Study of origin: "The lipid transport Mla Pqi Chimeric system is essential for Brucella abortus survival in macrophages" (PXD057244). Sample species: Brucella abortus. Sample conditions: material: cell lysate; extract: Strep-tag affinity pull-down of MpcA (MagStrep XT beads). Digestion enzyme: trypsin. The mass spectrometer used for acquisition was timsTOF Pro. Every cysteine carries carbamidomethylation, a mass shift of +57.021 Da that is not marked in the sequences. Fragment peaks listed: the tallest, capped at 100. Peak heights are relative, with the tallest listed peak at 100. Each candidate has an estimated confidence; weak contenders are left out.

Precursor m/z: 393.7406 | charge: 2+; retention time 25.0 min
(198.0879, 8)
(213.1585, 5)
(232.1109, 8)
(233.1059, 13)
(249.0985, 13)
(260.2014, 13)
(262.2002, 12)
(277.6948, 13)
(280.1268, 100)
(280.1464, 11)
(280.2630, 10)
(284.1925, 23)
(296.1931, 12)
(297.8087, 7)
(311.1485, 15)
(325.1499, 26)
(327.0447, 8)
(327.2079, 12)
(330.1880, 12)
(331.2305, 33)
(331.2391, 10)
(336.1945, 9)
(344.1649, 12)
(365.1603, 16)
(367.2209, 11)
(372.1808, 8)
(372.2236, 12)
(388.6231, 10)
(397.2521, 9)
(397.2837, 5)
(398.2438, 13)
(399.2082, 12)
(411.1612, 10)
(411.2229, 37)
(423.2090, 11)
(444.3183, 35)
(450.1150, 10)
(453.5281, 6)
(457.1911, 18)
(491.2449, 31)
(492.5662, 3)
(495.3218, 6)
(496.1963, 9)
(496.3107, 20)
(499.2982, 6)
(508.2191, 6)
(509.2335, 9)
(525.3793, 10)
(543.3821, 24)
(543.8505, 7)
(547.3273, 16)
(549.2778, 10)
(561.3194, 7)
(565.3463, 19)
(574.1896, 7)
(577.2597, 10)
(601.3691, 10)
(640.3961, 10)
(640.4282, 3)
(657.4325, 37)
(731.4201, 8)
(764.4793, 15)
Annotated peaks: [(657.43, "y6"), (444.32, "y4"), (331.23, "y3"), (325.15, "b3-H2O"), (543.38, "y5"), (260.20, "y2"), (640.40, "y6-NH3")]
ID: ENVLALK (firm, 98%)
Modified residues: none; Theoretical neutral mass: 785.4647 Da; Precursor error: +2.5 ppm; Backbone bonds with an ion: 5 of 6; From protein: D-lactate dehydrogenase (cytochrome) (BruAb1_1405, Q57C99); Species: Brucella abortus; Residues whose order the peaks leave open: L6-K7